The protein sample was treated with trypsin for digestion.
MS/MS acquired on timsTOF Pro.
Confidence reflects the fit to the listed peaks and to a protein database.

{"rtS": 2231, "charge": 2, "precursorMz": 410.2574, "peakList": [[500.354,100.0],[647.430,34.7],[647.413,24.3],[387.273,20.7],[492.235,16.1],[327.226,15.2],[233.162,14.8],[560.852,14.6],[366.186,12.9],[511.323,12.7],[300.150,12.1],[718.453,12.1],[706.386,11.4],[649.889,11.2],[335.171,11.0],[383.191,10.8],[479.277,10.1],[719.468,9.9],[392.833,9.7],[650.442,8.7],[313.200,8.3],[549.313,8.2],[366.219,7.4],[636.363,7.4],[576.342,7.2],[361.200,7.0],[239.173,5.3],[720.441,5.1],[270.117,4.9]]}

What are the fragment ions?
m/z 387.273: y3 +LVR
m/z 500.354: y4 +L
m/z 718.453: y6 +FA

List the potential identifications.
TFALLVR
P(correct): 90%
Not ruled out: none close

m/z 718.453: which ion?
m/z 718.453 is assigned as y6, that is, the last 6 residues (FALLVR), charge 1+.